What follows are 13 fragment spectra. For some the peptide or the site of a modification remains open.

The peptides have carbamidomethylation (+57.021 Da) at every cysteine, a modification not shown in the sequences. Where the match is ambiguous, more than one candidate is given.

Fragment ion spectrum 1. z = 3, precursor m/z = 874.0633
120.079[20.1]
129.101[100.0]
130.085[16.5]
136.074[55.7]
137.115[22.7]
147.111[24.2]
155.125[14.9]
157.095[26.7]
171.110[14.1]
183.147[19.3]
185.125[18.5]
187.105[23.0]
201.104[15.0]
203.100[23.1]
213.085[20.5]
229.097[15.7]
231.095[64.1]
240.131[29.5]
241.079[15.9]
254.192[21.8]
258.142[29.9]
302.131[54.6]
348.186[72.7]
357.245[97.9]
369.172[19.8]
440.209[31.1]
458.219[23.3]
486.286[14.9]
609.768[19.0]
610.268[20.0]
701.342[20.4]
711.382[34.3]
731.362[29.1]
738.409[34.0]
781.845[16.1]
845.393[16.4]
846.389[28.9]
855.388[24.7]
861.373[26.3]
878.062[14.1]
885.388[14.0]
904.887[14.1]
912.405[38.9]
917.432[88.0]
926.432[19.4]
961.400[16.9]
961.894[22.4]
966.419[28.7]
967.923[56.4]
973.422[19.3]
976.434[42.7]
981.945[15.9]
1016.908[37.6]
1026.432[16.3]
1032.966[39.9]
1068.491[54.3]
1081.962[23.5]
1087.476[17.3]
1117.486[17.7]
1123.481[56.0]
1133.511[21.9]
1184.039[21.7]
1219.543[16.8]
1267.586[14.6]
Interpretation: GVTEAIQNFSFRS[Phospho]QEDMNEPLK (tentative) / GVTEAIQNFS[Phospho]FRSQEDMNEPLK (tentative)
Precursor neutral mass: 2619.168 Da
Peaks accounted for (best match):
120.079  imm. F
129.101  a2+
130.085  y1-NH3+
147.111  y1+
157.095  b2+
185.125  AI internal
203.100  TE-CO internal
213.085  TE-H2O internal
231.095  TE internal
240.131  b3-H2O+
258.142  b3+
302.131  TEA internal
357.245  y3+
369.172  b4-H2O+
440.209  b5-H2O+
458.219  b5+
486.286  y4+
731.362  y6+
846.389  y7+
855.388  y14-H3PO4++
912.405  y15-H3PO4++
961.400  y15++
961.894  y15++ M+1
976.434  y16-H3PO4++
1016.908  y16-NH3++
1068.491  y18-H3PO4++
1081.962  y17++
1117.486  y18++

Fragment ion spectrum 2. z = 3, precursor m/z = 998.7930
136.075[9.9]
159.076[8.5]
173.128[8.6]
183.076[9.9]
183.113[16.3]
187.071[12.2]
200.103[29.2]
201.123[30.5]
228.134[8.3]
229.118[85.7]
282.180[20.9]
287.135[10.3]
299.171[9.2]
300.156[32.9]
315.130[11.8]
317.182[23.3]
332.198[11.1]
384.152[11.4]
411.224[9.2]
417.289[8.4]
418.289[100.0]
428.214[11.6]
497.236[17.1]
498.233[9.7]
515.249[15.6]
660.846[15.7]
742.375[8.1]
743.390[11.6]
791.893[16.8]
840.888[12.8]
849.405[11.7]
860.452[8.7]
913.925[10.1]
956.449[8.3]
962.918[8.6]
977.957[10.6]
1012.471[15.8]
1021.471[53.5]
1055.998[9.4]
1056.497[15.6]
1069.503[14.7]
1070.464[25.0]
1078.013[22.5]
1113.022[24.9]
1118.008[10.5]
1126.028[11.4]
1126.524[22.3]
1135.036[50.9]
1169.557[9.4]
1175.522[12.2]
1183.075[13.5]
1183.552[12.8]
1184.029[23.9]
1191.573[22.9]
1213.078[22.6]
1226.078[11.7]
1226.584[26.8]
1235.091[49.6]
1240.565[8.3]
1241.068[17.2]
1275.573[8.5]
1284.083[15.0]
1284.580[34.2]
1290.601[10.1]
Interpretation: LDAQSLNLSQEDFDR[Label:13C(6)15N(4)]YMSGQTS[Phospho]PR[Label:13C(6)15N(4)]K[Label:13C(6)15N(2)] (good) / LDAQSLNLSQEDFDR[Label:13C(6)15N(4)]YMS[Phospho]GQTSPR[Label:13C(6)15N(4)]K[Label:13C(6)15N(2)] (speculative)
Precursor neutral mass: 2993.357 Da
Order not fixed by the main ion series: L1-D2, S9-Q10, E11-D12, F13-S22, P23-K25
Peaks accounted for (best match):
136.075  imm. Y
159.076  DA-CO internal
187.071  DA internal
200.103  AQ internal
201.123  a2+
228.134  LN internal
229.118  b2+
287.135  AQS internal
300.156  b3+
315.130  DAQ internal
418.289  y3+
428.214  b4+
497.236  b5-H2O+
498.233  b5-H2O+ M+1
515.249  b5+
660.846  y11-H3PO4++
742.375  b7+
791.893  y13-H3PO4++
840.888  y13++
849.405  y14-H3PO4++
913.925  y15-H3PO4++
962.918  y15++
977.957  y16-H3PO4++
1021.471  y17-H3PO4++
1070.464  y17++
1078.013  y18-H3PO4++
1118.008  y18-H2O++
1135.036  y19-H3PO4++
1175.522  y19-NH3++
1184.029  y19++
1191.573  y20-H3PO4++
1235.091  y21-H3PO4++
1240.565  y20++
1241.068  y20++ M+1
1275.573  y21-NH3++
1284.083  y21++
1284.580  y21++ M+1

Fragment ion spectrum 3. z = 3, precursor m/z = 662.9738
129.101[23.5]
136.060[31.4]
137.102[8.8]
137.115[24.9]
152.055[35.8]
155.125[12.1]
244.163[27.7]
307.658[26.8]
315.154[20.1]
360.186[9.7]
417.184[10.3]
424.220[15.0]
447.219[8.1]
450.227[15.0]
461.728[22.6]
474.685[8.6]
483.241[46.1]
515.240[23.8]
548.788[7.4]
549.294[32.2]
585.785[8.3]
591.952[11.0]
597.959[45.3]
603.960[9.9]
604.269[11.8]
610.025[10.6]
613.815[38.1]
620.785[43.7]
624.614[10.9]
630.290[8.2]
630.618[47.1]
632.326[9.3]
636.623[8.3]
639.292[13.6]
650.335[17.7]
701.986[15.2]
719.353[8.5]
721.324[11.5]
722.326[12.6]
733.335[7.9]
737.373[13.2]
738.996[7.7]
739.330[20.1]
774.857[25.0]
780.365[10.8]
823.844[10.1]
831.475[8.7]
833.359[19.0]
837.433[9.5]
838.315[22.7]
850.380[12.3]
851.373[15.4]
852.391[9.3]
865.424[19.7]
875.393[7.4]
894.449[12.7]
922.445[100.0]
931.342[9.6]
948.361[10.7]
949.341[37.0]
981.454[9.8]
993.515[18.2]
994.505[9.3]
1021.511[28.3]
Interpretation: R[Label:13C(6)15N(4)]GPEVTSQGVQTSS[Phospho]PACK[Label:13C(6)15N(2)] (good) / R[Label:13C(6)15N(4)]GPEVTSQGVQTS[Phospho]SPACK[Label:13C(6)15N(2)] (speculative)
Precursor neutral mass: 1985.900 Da
Order not fixed by the main ion series: R1-E4, T12-S14, P15-A16
Peaks accounted for (best match):
137.115  y1-H2O+
155.125  y1+
315.154  y2+
360.186  b7-H2O++
424.220  b8-H2O++
450.227  b4+
461.728  b9++
474.685  y8-H2O++
483.241  y4+
549.294  b5+
632.326  b6-H2O+
639.292  y6-H3PO4+
650.335  b6+
719.353  b7-H2O+
737.373  b7+
837.433  a8+
838.315  y7+
865.424  b8+
894.449  a9+
922.445  b9+
948.361  y8-H2O+
949.341  y8-NH3+
993.515  a10+
994.505  a10+ M+1
1021.511  b10+

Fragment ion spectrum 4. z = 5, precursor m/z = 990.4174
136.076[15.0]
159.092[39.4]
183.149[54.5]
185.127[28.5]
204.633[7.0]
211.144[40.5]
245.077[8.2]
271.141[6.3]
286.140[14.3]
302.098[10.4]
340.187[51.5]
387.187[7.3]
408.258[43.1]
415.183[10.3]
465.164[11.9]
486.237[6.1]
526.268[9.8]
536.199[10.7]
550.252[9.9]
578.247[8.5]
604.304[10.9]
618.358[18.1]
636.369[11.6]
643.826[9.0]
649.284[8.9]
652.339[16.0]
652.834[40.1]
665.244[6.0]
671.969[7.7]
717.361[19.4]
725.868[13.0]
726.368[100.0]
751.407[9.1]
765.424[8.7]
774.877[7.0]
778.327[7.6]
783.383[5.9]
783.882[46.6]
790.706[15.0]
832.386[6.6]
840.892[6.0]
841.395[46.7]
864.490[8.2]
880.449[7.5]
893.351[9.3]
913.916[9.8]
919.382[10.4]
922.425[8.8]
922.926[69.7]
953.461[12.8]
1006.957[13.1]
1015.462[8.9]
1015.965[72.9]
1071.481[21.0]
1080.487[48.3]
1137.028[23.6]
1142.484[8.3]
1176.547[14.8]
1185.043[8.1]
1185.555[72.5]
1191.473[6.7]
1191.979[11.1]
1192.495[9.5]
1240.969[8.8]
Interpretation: IGDEYAEDS[Phospho]S[Phospho]DEEDIR[Label:13C(6)15N(4)]NTVGNVPLEWYDDFPHVGYDLDGR[Label:13C(6)15N(4)]R[Label:13C(6)15N(4)] (tentative) / IGDEYAEDSS[Phospho]DEEDIR[Label:13C(6)15N(4)]NT[Phospho]VGNVPLEWYDDFPHVGYDLDGR[Label:13C(6)15N(4)]R[Label:13C(6)15N(4)] (speculative) / IGDEYAEDS[Phospho]SDEEDIR[Label:13C(6)15N(4)]NT[Phospho]VGNVPLEWYDDFPHVGYDLDGR[Label:13C(6)15N(4)]R[Label:13C(6)15N(4)] (speculative)
Precursor neutral mass: 4947.051 Da
Peaks accounted for (best match):
136.076  imm. Y
159.092  imm. W
183.149  PL-CO internal
185.127  y1+
204.633  y3++
211.144  PL internal
245.077  DE internal
271.141  VGN internal
286.140  b3+
302.098  GDE internal
340.187  PLE internal
387.187  a4+
408.258  y3+
415.183  b4+
465.164  GDEY internal
526.268  PLEW internal
550.252  a5+
578.247  b5+
604.304  y10++
618.358  y5-H2O+
636.369  y5+
643.826  y11-H2O++
649.284  b6+
652.834  y11++
717.361  y12-H2O++
726.368  y12++
774.877  y13-H2O++
778.327  b7+
783.882  y13++
790.706  y19+++
832.386  y14-H2O++
841.395  y14++
893.351  b8+
913.916  y15-H2O++
922.926  y15++
953.461  y8-H2O+
1006.957  y16-H2O++
1015.965  y16++
1071.481  y17-H2O++
1080.487  y17++
1137.028  y18++
1176.547  y19-H2O++
1185.555  y19++
1191.473  b21-H3PO4++
1191.979  b21-H3PO4++ M+1
1192.495  b21-H3PO4++ M+2

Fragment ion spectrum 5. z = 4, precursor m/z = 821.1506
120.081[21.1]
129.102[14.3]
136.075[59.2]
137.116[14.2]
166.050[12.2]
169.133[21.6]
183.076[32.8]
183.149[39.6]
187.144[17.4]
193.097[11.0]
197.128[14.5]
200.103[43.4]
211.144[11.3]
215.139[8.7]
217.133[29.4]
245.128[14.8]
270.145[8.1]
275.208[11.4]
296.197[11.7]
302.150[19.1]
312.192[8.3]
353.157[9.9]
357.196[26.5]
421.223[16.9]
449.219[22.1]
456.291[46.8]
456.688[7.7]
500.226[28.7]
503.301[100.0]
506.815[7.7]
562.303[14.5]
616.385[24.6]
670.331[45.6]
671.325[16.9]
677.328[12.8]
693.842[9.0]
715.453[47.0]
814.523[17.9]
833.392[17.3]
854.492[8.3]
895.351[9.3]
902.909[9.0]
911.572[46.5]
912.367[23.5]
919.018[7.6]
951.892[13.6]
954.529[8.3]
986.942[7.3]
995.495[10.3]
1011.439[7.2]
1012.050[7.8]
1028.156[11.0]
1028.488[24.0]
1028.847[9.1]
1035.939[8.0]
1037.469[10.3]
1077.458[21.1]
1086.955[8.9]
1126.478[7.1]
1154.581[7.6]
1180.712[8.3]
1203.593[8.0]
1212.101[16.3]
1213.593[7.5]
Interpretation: AQPFGFIDS[Phospho]DTDAEEERIPATPVVIPMKK (fair) / AQPFGFIDSDT[Phospho]DAEEERIPATPVVIPMKK (speculative)
Precursor neutral mass: 3280.573 Da
Peaks accounted for (best match):
120.081  imm. F
129.102  y1-H2O+
169.133  PV-CO internal
183.076  b2-NH3+
183.149  IP-CO internal
197.128  PV internal
200.103  b2+
211.144  IP internal
217.133  PF-CO internal
245.128  PF internal
270.145  PAT internal
275.208  y2+
296.197  PVV internal
302.150  PFG internal
357.196  PMK internal
449.219  PFGF internal
456.291  y8++
503.301  y4+
506.815  y9++
562.303  PFGFI internal
616.385  y5+
677.328  PFGFID internal
715.453  y6+
814.523  y7+
854.492  y15++
911.572  y8+
919.018  y16++
954.529  y17++
1012.050  y18++
1126.478  b20-H2O++
1180.712  y11+
1203.593  y21++
1212.101  y22-H3PO4++

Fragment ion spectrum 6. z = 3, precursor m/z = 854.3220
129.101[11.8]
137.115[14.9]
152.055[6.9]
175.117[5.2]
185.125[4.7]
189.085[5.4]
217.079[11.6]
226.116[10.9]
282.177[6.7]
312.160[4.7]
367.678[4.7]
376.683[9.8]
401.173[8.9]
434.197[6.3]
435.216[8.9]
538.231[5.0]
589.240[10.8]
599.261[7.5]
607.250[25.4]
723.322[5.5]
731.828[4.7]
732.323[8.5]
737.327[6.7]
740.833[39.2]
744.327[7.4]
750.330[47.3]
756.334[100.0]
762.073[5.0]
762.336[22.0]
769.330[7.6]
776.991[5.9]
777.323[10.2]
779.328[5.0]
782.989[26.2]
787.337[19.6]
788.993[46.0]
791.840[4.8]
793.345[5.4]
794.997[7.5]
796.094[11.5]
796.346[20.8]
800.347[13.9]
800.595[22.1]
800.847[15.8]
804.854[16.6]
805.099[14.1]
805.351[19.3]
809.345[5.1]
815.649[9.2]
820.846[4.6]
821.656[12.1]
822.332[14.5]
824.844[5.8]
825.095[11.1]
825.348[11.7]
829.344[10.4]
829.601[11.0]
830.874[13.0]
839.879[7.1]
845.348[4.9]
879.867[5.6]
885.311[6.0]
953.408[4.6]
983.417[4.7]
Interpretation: ERDHS[Phospho]PT[Phospho]PSVFNS[Phospho]DEERYR (tentative) / ERDHS[Phospho]PTPS[Phospho]VFNS[Phospho]DEERYR (speculative) / ERDHS[Phospho]PT[Phospho]PS[Phospho]VFNSDEERYR (speculative)
Precursor neutral mass: 2559.944 Da
Peaks accounted for (best match):
175.117  y1+
312.160  y4++
367.678  y5-H2O++
376.683  y5++
401.173  b3+
434.197  y6++
538.231  b4+
599.261  y9-H3PO4++
607.250  b5-H3PO4+
740.833  y12-H3PO4++
821.656  prec-H3PO4+++
879.867  y14-H3PO4++
885.311  b7-H3PO4+

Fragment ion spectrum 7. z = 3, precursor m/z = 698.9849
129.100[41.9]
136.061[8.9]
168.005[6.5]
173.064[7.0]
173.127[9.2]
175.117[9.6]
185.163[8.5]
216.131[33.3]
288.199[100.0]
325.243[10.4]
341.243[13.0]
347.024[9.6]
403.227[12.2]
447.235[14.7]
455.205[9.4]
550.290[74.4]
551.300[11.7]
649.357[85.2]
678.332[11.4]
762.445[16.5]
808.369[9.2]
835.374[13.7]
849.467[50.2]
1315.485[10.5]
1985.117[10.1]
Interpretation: SKPDLES[Phospho]S[Phospho]LESLVFDLR (good)
Precursor neutral mass: 2093.933 Da
Order not fixed by the main ion series: S1-K2, P3-E10
Peaks accounted for:
175.117  y1+
216.131  b2+
288.199  y2+
403.227  y3+
455.205  PDLE internal
550.290  y4+
551.300  y4+ M+1
649.357  y5+
762.445  y6+
849.467  y7+
1315.485  b11-H2O+

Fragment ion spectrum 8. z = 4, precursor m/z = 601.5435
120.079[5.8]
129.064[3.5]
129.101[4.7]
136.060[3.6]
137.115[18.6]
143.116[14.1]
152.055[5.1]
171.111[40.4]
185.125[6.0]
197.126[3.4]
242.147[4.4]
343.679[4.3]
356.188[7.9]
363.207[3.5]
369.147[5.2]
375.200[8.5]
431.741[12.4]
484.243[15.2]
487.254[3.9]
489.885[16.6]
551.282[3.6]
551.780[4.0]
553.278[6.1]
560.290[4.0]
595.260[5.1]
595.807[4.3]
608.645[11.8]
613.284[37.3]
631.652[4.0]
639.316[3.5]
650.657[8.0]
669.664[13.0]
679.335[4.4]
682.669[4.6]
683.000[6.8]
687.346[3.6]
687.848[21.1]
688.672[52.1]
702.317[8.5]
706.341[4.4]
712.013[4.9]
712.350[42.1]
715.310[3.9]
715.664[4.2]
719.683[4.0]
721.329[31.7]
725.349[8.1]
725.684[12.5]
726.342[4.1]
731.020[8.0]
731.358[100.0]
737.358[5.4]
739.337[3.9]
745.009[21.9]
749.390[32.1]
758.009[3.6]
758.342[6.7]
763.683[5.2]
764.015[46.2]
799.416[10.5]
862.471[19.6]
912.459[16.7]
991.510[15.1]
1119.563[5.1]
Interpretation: LGAGGGS[Phospho]PEK[Label:13C(6)15N(2)]SPSAQELK[Label:13C(6)15N(2)]EQGNR[Label:13C(6)15N(4)] (firm)
Precursor neutral mass: 2402.145 Da
Order not fixed by the main ion series: G6-S7, P8-E9, Q20-G21
Peaks accounted for:
129.064  GA internal
143.116  a2+
171.111  b2+
185.125  y1+
242.147  b3+
356.188  b5+
363.207  PEK[Label:13C(6)15N(2)] internal
375.200  y6++
431.741  y7++
484.243  y4+
487.254  y8-H2O++
551.282  y9-H2O++
551.780  y9-NH3++
560.290  y9++
595.807  y10++
608.645  y16+++
613.284  y5+
639.316  y11++
679.335  y12-NH3++
687.848  y12++
702.317  b21+++
721.329  y20+++
731.358  y13++
745.009  y21+++
749.390  y6+
764.015  y22+++
799.416  y14++
862.471  y7+
912.459  y16++
991.510  y8+
1119.563  y9+

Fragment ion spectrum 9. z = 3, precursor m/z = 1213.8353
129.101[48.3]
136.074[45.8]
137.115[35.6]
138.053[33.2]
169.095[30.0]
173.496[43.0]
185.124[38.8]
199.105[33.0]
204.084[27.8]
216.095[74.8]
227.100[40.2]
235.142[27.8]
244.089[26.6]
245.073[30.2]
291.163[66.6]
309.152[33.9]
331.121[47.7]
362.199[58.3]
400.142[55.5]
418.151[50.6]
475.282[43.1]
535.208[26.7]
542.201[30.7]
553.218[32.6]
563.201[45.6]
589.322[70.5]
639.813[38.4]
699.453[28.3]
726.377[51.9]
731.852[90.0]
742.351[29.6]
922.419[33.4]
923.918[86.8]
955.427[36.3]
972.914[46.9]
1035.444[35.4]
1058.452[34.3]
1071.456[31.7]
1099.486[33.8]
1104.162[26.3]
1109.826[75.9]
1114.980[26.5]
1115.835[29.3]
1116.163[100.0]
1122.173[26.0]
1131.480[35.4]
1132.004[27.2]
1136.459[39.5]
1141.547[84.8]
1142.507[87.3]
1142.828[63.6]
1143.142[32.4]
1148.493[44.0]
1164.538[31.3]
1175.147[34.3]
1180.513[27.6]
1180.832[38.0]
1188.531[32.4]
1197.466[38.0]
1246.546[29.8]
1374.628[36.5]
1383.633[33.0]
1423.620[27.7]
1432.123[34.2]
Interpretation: none found
Precursor neutral mass: 3638.484 Da

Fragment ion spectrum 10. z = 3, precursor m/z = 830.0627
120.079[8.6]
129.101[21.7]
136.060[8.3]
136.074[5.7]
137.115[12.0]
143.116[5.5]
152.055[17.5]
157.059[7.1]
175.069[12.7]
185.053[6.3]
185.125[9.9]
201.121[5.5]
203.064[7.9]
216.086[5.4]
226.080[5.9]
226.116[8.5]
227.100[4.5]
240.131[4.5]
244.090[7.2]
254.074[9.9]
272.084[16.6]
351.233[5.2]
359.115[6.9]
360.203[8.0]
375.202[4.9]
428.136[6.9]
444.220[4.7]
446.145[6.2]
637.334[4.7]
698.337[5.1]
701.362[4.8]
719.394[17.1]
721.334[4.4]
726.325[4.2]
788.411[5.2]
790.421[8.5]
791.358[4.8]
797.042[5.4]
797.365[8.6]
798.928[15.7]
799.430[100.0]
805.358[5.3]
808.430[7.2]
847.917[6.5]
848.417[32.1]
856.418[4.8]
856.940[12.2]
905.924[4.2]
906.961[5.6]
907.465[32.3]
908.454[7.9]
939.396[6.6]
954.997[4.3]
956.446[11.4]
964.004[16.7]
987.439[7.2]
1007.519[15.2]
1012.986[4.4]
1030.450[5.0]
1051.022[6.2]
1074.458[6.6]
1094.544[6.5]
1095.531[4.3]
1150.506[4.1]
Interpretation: DSSSSLTDPQVSYVK[Label:13C(6)15N(2)]S[Phospho]PAAER[Label:13C(6)15N(4)]R[Label:13C(6)15N(4)] (good) / DSSSSLTDPQVS[Phospho]YVK[Label:13C(6)15N(2)]SPAAER[Label:13C(6)15N(4)]R[Label:13C(6)15N(4)] (speculative)
Precursor neutral mass: 2487.166 Da
Order not fixed by the main ion series: D1-S2, P9-S16, P17-E20
Peaks accounted for (best match):
136.074  imm. Y
175.069  a2+
185.053  b2-H2O+
185.125  y1+
201.121  SL internal
203.064  b2+
226.116  PQ internal
240.131  PAA internal
272.084  b3-H2O+
351.233  y2+
359.115  b4-H2O+
360.203  y6++
446.145  b5-H2O+
637.334  y11-H3PO4++
701.362  y6-H2O+
719.394  y6+
788.411  y7-H3PO4+
791.358  y13-NH3++
797.365  prec-H3PO4+++
799.430  y14-H3PO4++
848.417  y14++
856.940  y15-H3PO4++
905.924  y15++
907.465  y16-H3PO4++
956.446  y16++
964.004  y17-H3PO4++
1007.519  y18-H3PO4++
1012.986  y17++
1051.022  y19-H3PO4++
1094.544  y20-H3PO4++

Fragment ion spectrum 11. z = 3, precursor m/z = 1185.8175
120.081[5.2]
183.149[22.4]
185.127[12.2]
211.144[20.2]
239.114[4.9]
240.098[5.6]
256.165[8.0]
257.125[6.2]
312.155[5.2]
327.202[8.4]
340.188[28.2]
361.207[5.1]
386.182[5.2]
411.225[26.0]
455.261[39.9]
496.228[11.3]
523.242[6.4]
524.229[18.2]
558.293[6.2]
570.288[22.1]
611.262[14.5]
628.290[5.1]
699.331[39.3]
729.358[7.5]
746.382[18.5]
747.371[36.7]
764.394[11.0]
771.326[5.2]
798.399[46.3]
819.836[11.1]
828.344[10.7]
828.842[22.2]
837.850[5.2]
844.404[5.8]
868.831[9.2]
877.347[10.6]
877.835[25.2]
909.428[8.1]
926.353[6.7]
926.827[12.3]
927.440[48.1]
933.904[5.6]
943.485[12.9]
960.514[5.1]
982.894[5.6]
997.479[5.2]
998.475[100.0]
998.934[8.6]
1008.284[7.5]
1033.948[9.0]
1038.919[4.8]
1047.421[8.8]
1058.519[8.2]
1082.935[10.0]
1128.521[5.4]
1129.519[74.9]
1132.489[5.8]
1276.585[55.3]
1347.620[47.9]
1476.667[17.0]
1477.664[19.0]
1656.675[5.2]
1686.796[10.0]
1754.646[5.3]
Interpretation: QQFHSK[Label:13C(6)15N(2)]PVDS[Phospho]DS[Phospho]DDDPLEAFMAEVEDQAAR[Label:13C(6)15N(4)] (firm)
Precursor neutral mass: 3554.431 Da
Order not fixed by the main ion series: F3-S5, P7-V8, D9-D15, P16-L17
Peaks accounted for:
120.081  imm. F
183.149  PL-CO internal
185.127  y1+
211.144  PL internal
239.114  b2-H2O+
240.098  b2-NH3+
256.165  y2+
257.125  b2+
312.155  PVD internal
327.202  y3+
340.188  PLE internal
361.207  HSK[Label:13C(6)15N(2)] internal
386.182  b3-H2O+
411.225  PLEA internal
455.261  y4+
523.242  b4-H2O+
524.229  b4-NH3+
558.293  PLEAF internal
570.288  y5+
611.262  b5-NH3+
628.290  b5+
699.331  y6+
746.382  b6-H2O+
747.371  b6-NH3+
764.394  b6+
798.399  y7+
909.428  y8-H2O+
927.440  y8+
943.485  b8-NH3+
960.514  b8+
998.475  y9+
1058.519  b9-NH3+
1129.519  y10+
1276.585  y11+
1347.620  y12+
1476.667  y13+
1477.664  y13+ M+1
1686.796  y15+

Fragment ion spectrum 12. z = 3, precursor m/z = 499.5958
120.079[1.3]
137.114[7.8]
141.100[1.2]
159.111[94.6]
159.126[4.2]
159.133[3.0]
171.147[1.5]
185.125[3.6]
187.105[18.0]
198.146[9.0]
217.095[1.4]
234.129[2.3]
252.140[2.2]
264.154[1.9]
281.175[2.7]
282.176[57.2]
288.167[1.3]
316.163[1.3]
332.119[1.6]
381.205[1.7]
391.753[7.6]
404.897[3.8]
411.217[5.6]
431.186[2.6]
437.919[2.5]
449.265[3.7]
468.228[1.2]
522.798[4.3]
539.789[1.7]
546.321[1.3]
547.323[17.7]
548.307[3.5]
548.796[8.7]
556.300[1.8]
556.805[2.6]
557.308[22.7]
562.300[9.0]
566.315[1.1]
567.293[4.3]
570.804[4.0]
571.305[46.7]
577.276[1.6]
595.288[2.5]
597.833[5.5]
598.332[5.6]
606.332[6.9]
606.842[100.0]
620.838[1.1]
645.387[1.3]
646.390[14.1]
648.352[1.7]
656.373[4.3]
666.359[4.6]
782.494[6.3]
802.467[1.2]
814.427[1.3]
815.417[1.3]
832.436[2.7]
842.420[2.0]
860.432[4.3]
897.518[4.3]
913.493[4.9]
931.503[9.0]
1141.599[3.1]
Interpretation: SVVS[Phospho]FDK[Label:13C(6)15N(2)]VK[Label:13C(6)15N(2)]EPR[Label:13C(6)15N(4)] (firm)
Precursor neutral mass: 1495.766 Da
Order not fixed by the main ion series: S1-V2, V3-S4
Peaks accounted for:
120.079  imm. F
159.111  a2+
185.125  y1+
187.105  b2+
252.140  DK[Label:13C(6)15N(2)] internal
282.176  y2+
391.753  y6++
411.217  y3+
449.265  y7++
522.798  y8++
547.323  y4+
557.308  y9-H3PO4++
606.842  y10-H3PO4++
646.390  y5+
656.373  y11-H3PO4++
782.494  y6+
897.518  y7+

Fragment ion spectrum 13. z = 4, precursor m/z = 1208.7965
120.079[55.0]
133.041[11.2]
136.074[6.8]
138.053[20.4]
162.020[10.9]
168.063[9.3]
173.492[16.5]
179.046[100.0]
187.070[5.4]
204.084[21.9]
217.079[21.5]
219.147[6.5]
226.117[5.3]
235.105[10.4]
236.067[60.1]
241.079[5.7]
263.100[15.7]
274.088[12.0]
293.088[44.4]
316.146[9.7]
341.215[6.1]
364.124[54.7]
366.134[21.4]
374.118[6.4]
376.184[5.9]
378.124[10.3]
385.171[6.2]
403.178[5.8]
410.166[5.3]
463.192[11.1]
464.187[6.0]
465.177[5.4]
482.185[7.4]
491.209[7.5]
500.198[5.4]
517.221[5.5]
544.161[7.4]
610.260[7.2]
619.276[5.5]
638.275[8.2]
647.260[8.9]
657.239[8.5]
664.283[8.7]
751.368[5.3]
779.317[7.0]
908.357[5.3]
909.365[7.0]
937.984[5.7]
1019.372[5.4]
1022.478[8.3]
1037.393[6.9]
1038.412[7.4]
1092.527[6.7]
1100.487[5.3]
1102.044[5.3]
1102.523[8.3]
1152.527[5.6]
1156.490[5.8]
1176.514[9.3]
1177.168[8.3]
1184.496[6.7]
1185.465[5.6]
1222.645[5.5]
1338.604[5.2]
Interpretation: no reliable match
Precursor neutral mass: 4831.157 Da

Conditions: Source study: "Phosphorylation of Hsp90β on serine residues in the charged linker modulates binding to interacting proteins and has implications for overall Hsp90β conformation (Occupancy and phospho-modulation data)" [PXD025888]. Biological source: Homo sapiens. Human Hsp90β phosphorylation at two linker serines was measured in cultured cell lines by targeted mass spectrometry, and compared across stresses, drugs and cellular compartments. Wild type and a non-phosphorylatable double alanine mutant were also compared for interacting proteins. The instrument in this experiment was Orbitrap Fusion.